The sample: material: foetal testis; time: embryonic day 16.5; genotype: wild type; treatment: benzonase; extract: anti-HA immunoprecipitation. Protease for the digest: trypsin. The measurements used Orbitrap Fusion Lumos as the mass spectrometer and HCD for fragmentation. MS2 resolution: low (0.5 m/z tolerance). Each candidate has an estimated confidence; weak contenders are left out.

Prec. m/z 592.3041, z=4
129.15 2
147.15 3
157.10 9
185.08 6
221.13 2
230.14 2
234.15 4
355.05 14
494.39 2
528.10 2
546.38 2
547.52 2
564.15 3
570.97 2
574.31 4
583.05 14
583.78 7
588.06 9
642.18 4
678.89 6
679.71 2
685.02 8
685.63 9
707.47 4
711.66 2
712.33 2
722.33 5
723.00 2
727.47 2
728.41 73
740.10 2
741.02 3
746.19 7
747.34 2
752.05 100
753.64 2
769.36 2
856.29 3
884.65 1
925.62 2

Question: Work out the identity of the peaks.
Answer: y1 +K (147.15), y2 +S (234.15), y10++ (570.97), y13++ +GSE (707.47), y17+++ (642.18), y18+++ +E (685.02), y19+++ +E (728.41), y20+++ +A (752.05), b2 +LA (185.08), y1-H2O (129.15), a2 (157.10), precursor-H2O++++ (588.06)

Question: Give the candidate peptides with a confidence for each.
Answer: LAEERPEKGSEQERPPEAVSK [0.99]

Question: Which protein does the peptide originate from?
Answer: Nuclear speckle splicing regulatory protein 1 (Nsrp1, Q5NCR9), residues 486 to 506.

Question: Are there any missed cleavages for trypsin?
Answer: missed=1; after K8.